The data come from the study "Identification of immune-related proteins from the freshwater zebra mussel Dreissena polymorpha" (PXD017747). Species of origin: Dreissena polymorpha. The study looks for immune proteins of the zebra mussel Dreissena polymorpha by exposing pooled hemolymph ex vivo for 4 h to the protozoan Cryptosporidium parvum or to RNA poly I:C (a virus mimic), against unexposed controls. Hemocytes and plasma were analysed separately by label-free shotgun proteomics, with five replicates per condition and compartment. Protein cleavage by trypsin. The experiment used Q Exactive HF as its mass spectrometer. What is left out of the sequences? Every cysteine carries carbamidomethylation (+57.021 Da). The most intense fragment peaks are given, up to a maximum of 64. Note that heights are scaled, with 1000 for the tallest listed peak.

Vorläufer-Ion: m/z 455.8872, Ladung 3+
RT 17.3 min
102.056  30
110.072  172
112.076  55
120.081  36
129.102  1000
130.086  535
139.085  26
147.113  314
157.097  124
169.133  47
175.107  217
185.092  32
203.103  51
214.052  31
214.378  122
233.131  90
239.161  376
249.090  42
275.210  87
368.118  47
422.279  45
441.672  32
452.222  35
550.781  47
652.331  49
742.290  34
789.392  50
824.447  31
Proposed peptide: TTM(+15.99)INHDDFKK (confident, 99%)
Mods: oxidation on M3
Elemental formula: C58H92N16O20S
Monoisotopic mass: 1364.6395 Da
Precursor mass error: +0.2 ppm
Explained intensity: 71%
Bonds covered: 7 of 10
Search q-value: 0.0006
Neutral mass: 1364.640 Da
Stretches of unproven order: M3-I4
Peak identities: y1-H2O (129.102), y1-NH3 (130.086), y1 (147.113), a2 (175.107), imm H (110.072), y2 (275.210), b2 (203.103), y6 (789.392), y5 (652.331), y3 (422.279), internal-TM(+15.99) (249.090), imm F (120.081), y7²⁺ (452.222), b2-H2O (185.092)